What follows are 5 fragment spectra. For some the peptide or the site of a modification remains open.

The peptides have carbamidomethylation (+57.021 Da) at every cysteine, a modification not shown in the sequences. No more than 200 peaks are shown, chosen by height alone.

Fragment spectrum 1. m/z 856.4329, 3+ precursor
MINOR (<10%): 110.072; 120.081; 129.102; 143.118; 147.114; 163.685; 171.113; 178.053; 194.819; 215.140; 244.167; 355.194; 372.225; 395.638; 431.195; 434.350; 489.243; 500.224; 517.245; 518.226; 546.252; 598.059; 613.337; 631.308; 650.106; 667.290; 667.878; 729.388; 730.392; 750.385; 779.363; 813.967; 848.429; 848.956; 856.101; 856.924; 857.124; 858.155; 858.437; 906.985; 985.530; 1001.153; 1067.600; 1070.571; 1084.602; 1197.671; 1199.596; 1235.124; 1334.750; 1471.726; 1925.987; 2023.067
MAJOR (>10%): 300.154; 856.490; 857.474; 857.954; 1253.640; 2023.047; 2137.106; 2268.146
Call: VAEMNPNVNVFVPPRDGFSGPAPR (prob. 90%)
Elemental formula: C114H175N33O33S; Precursor mass error: +0.7 ppm; Intensity explained: 42%; Observed mass: 2566.277 Da
Interpreted peaks:
y12	1253.640
y14++	750.385
y18	1925.987
y19	2023.047
y20	2137.106
y21	2268.146
b2	171.113
b3	300.154
b4	431.195
y16-NH3++	848.429
a2	143.118
immonium F	120.081

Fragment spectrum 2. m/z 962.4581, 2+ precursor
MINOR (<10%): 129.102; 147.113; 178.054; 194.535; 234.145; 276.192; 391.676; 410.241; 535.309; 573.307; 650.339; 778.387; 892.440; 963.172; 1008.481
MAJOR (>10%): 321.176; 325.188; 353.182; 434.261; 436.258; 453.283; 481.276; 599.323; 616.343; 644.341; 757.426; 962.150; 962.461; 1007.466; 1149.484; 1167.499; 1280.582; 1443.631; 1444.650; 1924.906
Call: AD(-h2o)LAKYICDNQDTISSK (prob. 85%); else none of these (prob. 15%)
Elemental formula: C81H130N22O30S; Precursor mass error: -1.4 ppm; Intensity explained: 81%; Organism: Bos taurus; Observed mass: 1922.902 Da
Interpreted peaks:
y1	147.113
y2	234.145
y3	321.176
y4	434.261
y5	535.309
y6	650.339
y7	778.387
y8	892.440
y9	1007.466
y10	1167.499
y11	1280.582
y12	1443.631
b4	353.182
b5	481.276
b6	644.341
b7	757.426
y1-H2O	129.102
y10-H2O	1149.484
a4	325.188
a5	453.283
a6	616.343
precursor++	962.461
int D(-h2o)LAK	410.241

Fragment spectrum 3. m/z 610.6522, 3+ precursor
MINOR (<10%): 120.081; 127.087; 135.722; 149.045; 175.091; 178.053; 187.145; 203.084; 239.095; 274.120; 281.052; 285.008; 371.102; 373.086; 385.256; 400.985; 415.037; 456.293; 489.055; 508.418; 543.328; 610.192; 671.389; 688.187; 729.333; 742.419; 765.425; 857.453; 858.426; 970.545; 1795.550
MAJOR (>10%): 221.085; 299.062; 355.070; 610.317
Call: AMAASDISLLDAQSAPLR (prob. 99%)
Elemental formula: C77H132N22O27S; Precursor mass error: -0.3 ppm; Intensity explained: 18%; Organism: Bos taurus; Observed mass: 1828.935 Da
Interpreted peaks:
y3	385.256
y4	456.293
y5	543.328
y6	671.389
y7	742.419
y8	857.453
y9	970.545
b2	203.084
b3	274.120
b8-H2O	729.333
a2	175.091

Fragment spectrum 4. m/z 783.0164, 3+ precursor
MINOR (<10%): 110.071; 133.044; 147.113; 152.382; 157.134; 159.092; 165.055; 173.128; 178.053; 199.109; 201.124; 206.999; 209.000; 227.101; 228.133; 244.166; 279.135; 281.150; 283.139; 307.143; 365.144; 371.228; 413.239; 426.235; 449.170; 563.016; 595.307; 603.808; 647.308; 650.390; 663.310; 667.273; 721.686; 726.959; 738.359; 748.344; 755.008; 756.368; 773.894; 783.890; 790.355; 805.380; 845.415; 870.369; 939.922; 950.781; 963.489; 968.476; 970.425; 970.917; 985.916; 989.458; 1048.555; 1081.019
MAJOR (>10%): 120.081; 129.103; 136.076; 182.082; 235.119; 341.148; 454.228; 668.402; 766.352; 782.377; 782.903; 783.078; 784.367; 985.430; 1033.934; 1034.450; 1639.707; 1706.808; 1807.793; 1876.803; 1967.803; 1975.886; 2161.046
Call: DLPIHACSYCGIHDPACVVY (prob. 70%); else none of these (prob. 30%)
Observed mass: 2346.027 Da
Interpreted peaks:
y1	182.082
y2	281.150
b14	1639.707
b16	1807.793
b17	1967.803
a2	201.124
immonium H	110.071
immonium C(cam)	133.044
immonium Y	136.076

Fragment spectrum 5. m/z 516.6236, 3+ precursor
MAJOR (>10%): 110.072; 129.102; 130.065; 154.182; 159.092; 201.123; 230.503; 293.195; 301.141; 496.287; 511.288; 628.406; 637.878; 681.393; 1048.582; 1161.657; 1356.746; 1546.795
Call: WSLLGPEHPLASLK (prob. 90%)
Elemental formula: C73H114N18O19; Precursor mass error: -1.2 ppm; Intensity explained: 62%; Observed mass: 1546.849 Da
Interpreted peaks:
y6	628.406
y9++	496.287
y10	1048.582
y11	1161.657
y12++	637.878
y13++	681.393
y1-H2O	129.102
y4-NH3++	201.123
immonium H	110.072
immonium W	159.092

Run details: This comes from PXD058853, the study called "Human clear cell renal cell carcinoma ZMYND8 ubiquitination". Species: Homo sapiens. The proteins had been digested by trypsin. Measurements were performed with LTQ Orbitrap Elite as the instrument. Where isotope peaks gave a fragment's charge, it was converted to its singly charged m/z.